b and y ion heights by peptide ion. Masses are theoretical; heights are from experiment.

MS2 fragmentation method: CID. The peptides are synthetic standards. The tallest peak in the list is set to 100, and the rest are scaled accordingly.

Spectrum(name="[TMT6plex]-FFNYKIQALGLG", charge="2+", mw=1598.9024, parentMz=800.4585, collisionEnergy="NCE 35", productMz=np.array([359.229, 400.255, 430.266, 521.800, 538.809, 558.325, 585.829, 612.343, 621.348, 671.409, 677.890, 706.400, 762.942, 929.508, 1042.592, 1170.651, 1241.688, 1354.772, 1411.794]), i=np.array([4.0, 6.0, 5.0, 3.0, 1.0, 3.0, 4.0, 32.0, 11.0, 25.0, 38.0, 36.0, 100.0, 5.0, 9.0, 12.0, 10.0, 2.0, 1.0]), annotation=["y4+", "y8++", "y5+", "b6++", "y10++", "y6+", "b7++", "y11++", "b8++", "y7+", "b9++", "b10++", "b11++", "b5+", "b6+", "b7+", "b8+", "b9+", "b10+"])

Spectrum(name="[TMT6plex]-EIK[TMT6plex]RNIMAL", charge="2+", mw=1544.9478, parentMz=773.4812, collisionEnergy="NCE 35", productMz=np.array([359.213, 472.297, 493.332, 537.836, 550.353, 594.378, 606.895, 672.415, 707.934, 717.408, 829.555, 985.656, 1074.666, 1187.750]), i=np.array([6.0, 8.0, 8.0, 4.0, 11.0, 19.0, 19.0, 40.0, 42.0, 100.0, 3.0, 1.0, 5.0, 6.0]), annotation=["b1+", "b2+", "b4++", "y7++", "b5++", "y8++", "b6++", "b7++", "b8++", "y6+", "b3+", "b4+", "y7+", "y8+"])

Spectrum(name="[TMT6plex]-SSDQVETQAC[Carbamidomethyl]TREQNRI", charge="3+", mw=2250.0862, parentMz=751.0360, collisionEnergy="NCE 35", productMz=np.array([519.261, 530.305, 647.320, 659.347, 688.839, 796.880, 861.402, 866.923, 875.431, 924.437, 925.431, 967.953, 976.478, 982.453, 1060.503]), i=np.array([100.0, 18.2, 63.6, 18.2, 90.9, 27.3, 45.5, 100.0, 54.5, 9.1, 18.2, 18.2, 9.1, 27.3, 9.1]), annotation=["b3+", "y4+", "b4+", "y5+", "y11++", "b12++", "b13++", "y14++", "b6+", "y15++", "b14++", "y16++", "b7+", "b15++", "b16++"])

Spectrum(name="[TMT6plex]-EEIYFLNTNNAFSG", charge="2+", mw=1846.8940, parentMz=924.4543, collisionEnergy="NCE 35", productMz=np.array([310.140, 488.255, 601.339, 609.263, 710.310, 764.403, 824.353, 911.471, 937.437, 1024.555, 1084.506, 1138.598, 1239.646, 1247.569, 1353.689, 1467.732, 1538.769]), i=np.array([3.3, 6.7, 30.0, 6.7, 16.7, 60.0, 63.3, 33.3, 10.0, 100.0, 33.3, 36.7, 13.3, 16.7, 10.0, 6.7, 16.7]), annotation=["y3+", "b2+", "b3+", "y6+", "y7+", "b4+", "y8+", "b5+", "y9+", "b6+", "y10+", "b7+", "b8+", "y11+", "b9+", "b10+", "b11+"])

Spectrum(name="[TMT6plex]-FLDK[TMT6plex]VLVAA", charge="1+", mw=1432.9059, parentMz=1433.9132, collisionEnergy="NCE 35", productMz=np.array([605.350, 829.571, 944.598, 962.608, 1057.682, 1061.676, 1174.760, 1273.828, 1344.865]), i=np.array([9.0, 14.0, 2.0, 20.0, 3.0, 37.0, 61.0, 100.0, 65.0]), annotation=["b3+", "y6+", "y7+", "b4+", "y8+", "b5+", "b6+", "b7+", "b8+"])

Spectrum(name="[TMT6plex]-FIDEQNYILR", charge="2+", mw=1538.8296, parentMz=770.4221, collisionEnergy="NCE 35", productMz=np.array([288.203, 377.239, 401.287, 490.323, 564.350, 605.350, 678.393, 734.392, 806.452, 862.451, 935.495, 976.494, 1050.521, 1139.557, 1163.605, 1252.641, 1365.725]), i=np.array([1.0, 20.0, 2.0, 15.0, 8.0, 100.0, 4.0, 17.0, 20.0, 8.0, 92.0, 19.0, 23.0, 15.0, 24.0, 13.0, 12.0]), annotation=["y2+", "b1+", "y3+", "b2+", "y4+", "b3+", "y5+", "b4+", "y6+", "b5+", "y7+", "b6+", "y8+", "b7+", "y9+", "b8+", "b9+"])